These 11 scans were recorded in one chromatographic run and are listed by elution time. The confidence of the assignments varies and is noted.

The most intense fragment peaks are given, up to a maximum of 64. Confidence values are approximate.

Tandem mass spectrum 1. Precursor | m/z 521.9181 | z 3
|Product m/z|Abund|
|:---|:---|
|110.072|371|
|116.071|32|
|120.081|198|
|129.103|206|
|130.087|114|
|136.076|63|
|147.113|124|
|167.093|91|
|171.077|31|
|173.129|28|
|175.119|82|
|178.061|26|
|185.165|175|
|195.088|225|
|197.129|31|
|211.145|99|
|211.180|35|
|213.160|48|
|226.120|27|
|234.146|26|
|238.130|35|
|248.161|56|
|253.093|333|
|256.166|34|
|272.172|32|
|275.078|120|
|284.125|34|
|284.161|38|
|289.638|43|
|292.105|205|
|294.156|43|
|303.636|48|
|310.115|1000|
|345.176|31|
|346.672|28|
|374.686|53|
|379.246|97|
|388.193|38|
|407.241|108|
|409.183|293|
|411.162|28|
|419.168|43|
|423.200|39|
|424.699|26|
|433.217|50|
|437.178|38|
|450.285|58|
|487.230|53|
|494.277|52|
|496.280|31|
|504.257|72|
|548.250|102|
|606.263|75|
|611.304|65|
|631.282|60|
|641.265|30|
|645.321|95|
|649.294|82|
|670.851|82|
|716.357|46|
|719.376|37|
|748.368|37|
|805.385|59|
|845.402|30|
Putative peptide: PQDQHLEAPADQSK, 90%
Assignments: 110.072 [H immonium], 129.103 [y(1)-H2O], 147.113 [y(1)], 130.087 [y(1)-NH3], 645.321 [y(6)], 606.263 [b(5)], 303.636 [b(5)++], 716.357 [y(7)], 423.200 [y(8)++], 345.176 [y(3)-NH3], 845.402 [y(8)], 226.120 [b(2)], 424.699 [b(7)++], 234.146 [y(2)]

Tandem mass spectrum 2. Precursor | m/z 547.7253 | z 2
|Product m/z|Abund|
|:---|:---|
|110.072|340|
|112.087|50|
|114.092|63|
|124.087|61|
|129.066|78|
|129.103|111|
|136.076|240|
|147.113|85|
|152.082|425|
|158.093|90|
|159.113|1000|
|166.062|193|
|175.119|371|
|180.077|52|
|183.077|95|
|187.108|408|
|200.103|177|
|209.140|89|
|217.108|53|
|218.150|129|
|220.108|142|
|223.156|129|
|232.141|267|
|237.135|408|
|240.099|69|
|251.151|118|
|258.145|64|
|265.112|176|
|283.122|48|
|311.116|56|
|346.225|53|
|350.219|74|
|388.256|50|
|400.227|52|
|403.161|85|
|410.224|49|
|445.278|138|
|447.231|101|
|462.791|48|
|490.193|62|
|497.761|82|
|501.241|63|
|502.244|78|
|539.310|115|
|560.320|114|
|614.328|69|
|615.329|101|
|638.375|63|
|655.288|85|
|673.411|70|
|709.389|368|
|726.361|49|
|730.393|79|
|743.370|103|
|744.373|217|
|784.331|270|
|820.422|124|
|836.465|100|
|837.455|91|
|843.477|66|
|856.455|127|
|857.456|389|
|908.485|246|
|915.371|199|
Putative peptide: (+42.01)-HMEMYADR, 70%; alternatively something unlisted, 30%
Assignments: 152.082 [a(1)], 175.119 [y(1)], 110.072 [H immonium], 784.331 [y(6)], 136.076 [Y immonium], 915.371 [y(7)], 158.093 [y(1)-NH3], 655.288 [y(5)], 311.116 [b(2)], 180.077 [b(1)], 112.087 [R-NH3 immonium], 283.122 [a(2)]

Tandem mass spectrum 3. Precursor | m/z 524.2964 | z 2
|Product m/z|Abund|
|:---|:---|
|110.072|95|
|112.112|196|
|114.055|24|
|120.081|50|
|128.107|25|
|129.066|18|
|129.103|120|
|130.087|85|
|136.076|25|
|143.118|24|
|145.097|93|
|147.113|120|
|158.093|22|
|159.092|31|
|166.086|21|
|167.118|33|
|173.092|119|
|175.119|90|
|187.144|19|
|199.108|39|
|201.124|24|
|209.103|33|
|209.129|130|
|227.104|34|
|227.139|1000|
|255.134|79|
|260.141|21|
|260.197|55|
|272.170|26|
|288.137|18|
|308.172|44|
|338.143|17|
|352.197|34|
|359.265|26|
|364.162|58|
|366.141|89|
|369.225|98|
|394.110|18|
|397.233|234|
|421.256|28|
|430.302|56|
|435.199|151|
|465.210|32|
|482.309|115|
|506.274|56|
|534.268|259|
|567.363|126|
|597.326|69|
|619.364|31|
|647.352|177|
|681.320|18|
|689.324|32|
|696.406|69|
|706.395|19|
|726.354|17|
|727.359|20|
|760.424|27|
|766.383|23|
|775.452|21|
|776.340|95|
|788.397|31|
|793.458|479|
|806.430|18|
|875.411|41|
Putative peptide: (+26.02)-DLPEHAVLK, 80%; alternatively something unlisted, 20%
Assignments: 227.139 [a(2)], 793.458 [y(7)], 534.268 [int(PEHAV)], 397.233 [y(7)++], 647.352 [int(PEHAVL)], 435.199 [int(PEHA)], 567.363 [y(5)], 129.103 [y(1)-H2O], 147.113 [y(1)], 110.072 [H immonium], 130.087 [y(1)-NH3], 255.134 [b(2)], 696.406 [y(6)], 364.162 [int(PEH)], 430.302 [y(4)], 260.197 [y(2)], 308.172 [int(HAV)], 199.108 [int(PE-CO)], 227.104 [int(PE)], 209.103 [int(HA)], 689.324 [b(6)], 788.397 [b(7)], 421.256 [int(HAVL)], 359.265 [y(3)], 114.055 [a(1)], 775.452 [y(7)-H2O]

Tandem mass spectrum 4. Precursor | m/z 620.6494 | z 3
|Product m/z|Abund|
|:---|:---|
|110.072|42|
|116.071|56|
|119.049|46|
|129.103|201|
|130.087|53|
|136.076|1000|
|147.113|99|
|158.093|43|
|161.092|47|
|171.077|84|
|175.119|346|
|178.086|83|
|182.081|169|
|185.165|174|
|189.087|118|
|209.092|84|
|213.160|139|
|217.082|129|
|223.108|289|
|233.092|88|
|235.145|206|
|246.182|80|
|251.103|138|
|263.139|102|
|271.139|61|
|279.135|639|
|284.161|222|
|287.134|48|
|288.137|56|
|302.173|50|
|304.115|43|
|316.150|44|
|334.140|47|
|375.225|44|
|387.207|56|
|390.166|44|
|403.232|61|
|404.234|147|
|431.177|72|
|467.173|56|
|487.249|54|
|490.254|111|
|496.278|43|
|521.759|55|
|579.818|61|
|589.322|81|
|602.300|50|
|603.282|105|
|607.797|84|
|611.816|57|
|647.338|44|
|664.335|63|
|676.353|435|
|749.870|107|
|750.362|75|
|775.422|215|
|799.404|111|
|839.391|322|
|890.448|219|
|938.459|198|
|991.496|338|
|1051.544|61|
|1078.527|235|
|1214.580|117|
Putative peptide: VYVGNLGNNGN(-17.03)KTELER, 15%; alternatively VYVGNLGN(-17.03)NGNKTELER, 15%; alternatively VYVGNLGNN(-17.03)GNKTELER, 15%; alternatively something unlisted, 55%
Assignments (top candidate): 136.076 [Y immonium], 175.119 [y(1)], 235.145 [a(2)], 1214.580 [y(11)], 799.404 [y(15)++], 749.870 [y(14)++], 263.139 [b(2)], 607.797 [y(11)++], 664.335 [y(12)++], 271.139 [int(VGN)], 287.134 [y(2)-NH3], 647.338 [y(5)], 158.093 [y(1)-NH3]

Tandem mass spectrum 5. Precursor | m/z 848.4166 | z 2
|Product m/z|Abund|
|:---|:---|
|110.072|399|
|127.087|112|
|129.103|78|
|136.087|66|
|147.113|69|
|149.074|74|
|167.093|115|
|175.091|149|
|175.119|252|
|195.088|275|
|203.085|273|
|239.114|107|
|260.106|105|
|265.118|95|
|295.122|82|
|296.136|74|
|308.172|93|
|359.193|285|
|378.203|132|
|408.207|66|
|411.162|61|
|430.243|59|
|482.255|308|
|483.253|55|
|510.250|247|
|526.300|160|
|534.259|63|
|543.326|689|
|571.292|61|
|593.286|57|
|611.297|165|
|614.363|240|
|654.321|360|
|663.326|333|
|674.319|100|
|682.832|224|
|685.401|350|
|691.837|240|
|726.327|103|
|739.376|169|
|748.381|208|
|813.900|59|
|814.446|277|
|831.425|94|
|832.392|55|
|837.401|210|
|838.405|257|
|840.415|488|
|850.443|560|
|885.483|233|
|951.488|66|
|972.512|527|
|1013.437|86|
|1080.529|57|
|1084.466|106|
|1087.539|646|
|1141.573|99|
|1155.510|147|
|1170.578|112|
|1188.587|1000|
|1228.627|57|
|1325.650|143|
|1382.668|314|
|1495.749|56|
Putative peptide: unidentified

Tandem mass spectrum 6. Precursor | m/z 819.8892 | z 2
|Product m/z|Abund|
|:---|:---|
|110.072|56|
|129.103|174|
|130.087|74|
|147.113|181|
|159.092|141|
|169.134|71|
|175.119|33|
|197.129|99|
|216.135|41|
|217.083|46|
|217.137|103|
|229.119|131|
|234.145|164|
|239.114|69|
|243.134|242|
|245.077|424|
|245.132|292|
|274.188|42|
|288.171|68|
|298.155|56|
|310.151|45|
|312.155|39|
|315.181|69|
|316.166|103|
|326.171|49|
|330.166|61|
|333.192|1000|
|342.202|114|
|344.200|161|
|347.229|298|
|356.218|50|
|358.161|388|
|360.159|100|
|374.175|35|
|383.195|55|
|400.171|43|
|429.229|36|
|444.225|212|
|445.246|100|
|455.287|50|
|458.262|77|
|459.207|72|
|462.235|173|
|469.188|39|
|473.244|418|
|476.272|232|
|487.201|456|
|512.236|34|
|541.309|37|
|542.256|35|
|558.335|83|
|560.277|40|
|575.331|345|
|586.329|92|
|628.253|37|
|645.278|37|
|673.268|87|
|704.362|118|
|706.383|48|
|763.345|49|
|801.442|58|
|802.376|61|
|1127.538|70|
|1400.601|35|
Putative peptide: (+26.02)-LGEGEGSMTKEEFAK, 25%; alternatively something unlisted, 75%
Assignments: 147.113 [y(1)], 129.103 [y(1)-H2O], 197.129 [b(2)], 130.087 [y(1)-NH3], 169.134 [a(2)], 1127.538 [y(10)], 383.195 [b(4)], 326.171 [b(3)], 512.236 [b(5)]

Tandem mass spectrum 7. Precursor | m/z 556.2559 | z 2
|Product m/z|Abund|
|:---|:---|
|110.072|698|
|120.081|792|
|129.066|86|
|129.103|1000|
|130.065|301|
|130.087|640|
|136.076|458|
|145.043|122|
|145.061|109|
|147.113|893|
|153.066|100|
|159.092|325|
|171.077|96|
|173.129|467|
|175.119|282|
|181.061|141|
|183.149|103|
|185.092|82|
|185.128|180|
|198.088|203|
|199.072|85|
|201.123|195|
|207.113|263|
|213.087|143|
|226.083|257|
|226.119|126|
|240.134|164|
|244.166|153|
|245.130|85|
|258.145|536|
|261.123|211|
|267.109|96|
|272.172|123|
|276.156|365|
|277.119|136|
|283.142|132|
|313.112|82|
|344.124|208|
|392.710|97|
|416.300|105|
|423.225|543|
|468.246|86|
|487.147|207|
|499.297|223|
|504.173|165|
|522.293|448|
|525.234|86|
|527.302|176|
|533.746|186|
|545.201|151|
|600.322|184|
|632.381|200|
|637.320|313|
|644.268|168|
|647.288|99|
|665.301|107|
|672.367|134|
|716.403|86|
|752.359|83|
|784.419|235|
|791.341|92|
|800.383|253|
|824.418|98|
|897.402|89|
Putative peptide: NT(-18.01)NYDVFEK, 90%
Assignments: 129.103 [y(1)-H2O], 147.113 [y(1)], 120.081 [F immonium], 130.087 [y(1)-NH3], 423.225 [y(3)], 258.145 [y(2)-H2O], 136.076 [Y immonium], 522.293 [y(4)], 276.156 [y(2)], 637.320 [y(5)], 800.383 [y(6)], 198.088 [b(2)], 181.061 [b(2)-NH3], 897.402 [y(7)-NH3], 525.234 [int(YDVF)]

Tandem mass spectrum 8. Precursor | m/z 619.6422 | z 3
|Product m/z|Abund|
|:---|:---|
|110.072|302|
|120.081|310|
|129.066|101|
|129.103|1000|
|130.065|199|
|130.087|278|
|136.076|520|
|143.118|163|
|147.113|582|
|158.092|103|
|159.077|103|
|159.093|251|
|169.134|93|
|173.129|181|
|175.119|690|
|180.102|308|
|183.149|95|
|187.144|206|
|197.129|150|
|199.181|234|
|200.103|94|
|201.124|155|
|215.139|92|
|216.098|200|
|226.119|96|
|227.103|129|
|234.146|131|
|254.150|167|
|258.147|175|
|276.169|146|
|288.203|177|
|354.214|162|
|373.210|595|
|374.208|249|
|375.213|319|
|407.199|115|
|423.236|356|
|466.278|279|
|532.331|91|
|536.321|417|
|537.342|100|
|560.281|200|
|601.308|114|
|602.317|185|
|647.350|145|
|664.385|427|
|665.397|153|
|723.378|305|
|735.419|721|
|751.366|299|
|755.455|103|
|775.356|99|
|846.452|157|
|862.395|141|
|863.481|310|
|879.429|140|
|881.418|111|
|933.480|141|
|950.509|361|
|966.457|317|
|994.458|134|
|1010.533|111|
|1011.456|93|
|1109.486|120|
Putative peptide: LM(+15.99)KEEQMSQAQLFTR isolated at M+1, 70%; alternatively LMKEEQM(+15.99)SQAQLFTR isolated at M+1, 30%
Assignments (top candidate): 735.419 [y(6)], 175.119 [y(1)], 664.385 [y(5)], 536.321 [y(4)], 950.509 [y(8)], 423.236 [y(3)], 120.081 [F immonium], 863.481 [y(7)], 846.452 [y(7)-NH3], 197.129 [b(2)-CH4SO], 276.169 [y(2)], 647.350 [y(5)-NH3], 933.480 [y(8)-NH3], 158.092 [y(1)-NH3], 775.356 [b(6)]

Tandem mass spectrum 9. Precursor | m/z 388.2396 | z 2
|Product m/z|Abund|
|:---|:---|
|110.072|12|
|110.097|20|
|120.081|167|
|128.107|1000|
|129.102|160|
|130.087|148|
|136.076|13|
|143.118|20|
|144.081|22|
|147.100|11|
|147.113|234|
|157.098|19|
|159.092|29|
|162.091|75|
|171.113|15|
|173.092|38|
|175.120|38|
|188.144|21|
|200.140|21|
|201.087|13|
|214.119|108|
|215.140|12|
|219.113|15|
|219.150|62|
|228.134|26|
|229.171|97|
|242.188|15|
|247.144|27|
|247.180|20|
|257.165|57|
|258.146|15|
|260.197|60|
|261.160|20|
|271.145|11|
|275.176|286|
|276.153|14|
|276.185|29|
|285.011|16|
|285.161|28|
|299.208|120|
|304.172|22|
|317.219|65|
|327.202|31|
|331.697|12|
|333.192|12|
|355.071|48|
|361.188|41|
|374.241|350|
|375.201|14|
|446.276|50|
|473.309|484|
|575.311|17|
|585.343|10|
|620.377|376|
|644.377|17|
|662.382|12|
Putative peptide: (+42.01)-IFVGGIK, 60%; alternatively (+42.01)-LFVGGIK, 20%; alternatively (+42.01)-LFVGGLK, 10%
Assignments (top candidate): 128.107 [a(1)], 473.309 [y(5)], 620.377 [y(6)], 374.241 [y(4)], 275.176 [a(2)], 147.113 [y(1)], 120.081 [F immonium], 129.102 [y(1)-H2O], 130.087 [y(1)-NH3], 299.208 [y(3)-H2O], 214.119 [int(VGG)], 317.219 [y(3)], 219.150 [int(FV-CO)], 260.197 [y(2)], 361.188 [int(FVGG)], 327.202 [int(VGGI)], 285.161 [b(2)-H2O], 247.144 [int(FV)], 228.134 [int(GGI)], 143.118 [int(GI-CO)], 157.098 [int(VG)], 242.188 [y(2)-H2O], 171.113 [int(GI)]

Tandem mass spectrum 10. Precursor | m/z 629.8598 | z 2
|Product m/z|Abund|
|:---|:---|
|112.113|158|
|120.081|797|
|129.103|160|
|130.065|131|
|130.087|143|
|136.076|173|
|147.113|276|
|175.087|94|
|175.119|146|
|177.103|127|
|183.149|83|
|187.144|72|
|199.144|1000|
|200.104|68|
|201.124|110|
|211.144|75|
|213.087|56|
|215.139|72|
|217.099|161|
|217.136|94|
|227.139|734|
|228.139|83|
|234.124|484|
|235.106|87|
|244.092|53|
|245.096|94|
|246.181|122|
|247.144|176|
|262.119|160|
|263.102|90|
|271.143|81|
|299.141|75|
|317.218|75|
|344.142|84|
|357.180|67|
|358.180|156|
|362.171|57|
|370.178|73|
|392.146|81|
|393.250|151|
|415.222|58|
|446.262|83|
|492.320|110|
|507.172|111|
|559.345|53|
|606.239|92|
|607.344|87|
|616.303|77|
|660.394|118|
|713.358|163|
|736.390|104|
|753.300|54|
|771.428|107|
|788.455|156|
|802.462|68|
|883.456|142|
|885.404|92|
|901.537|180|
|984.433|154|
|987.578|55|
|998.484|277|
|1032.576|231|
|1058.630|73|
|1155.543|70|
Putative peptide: (+26.02)-SLMIQTLEAVK, 75%; alternatively something unlisted, 25%
Assignments: 199.144 [a(2)], 227.139 [b(2)], 147.113 [y(1)], 1032.576 [y(9)], 901.537 [y(8)], 129.103 [y(1)-H2O], 358.180 [b(3)], 788.455 [y(7)], 130.087 [y(1)-NH3], 246.181 [y(2)], 660.394 [y(6)], 771.428 [y(7)-NH3], 446.262 [y(4)], 317.218 [y(3)], 415.222 [int(TLEA)], 559.345 [y(5)]

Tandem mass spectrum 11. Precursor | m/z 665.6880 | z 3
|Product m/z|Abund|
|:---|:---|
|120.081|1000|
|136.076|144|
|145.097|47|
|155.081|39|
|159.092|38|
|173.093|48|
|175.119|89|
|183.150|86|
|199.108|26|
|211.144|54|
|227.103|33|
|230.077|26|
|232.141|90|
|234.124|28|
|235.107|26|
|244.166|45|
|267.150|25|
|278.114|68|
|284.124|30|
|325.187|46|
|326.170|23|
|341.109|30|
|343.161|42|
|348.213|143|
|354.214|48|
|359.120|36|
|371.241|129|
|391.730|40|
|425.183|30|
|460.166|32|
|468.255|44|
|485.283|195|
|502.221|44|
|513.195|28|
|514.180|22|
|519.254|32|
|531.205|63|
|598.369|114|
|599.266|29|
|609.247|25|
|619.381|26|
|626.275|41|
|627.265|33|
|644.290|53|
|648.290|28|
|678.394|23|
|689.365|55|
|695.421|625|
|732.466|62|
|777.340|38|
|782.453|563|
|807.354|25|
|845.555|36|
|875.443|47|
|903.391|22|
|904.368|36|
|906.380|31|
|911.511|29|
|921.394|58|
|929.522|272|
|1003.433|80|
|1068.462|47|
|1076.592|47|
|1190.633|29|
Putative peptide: LPPTPLLLFPEEEATN(+0.98)GR, 95%
Assignments: 120.081 [F immonium], 232.141 [y(2)], 175.119 [y(1)], 183.150 [a(2)], 1003.433 [y(9)], 732.466 [b(7)], 211.144 [b(2)], 502.221 [y(9)++], 777.340 [y(7)], 845.555 [b(8)], 519.254 [y(5)], 906.380 [y(8)], 648.290 [y(6)], 619.381 [b(6)]

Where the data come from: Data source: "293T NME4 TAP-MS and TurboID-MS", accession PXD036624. This one is from Homo sapiens. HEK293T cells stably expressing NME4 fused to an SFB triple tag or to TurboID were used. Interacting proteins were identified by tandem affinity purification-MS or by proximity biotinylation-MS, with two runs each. Recorded for this sample: strain: HEK293T; material: cells; treatment: bait: NME4. The digestion used trypsin. Acquisition: HCD on Q Exactive HF.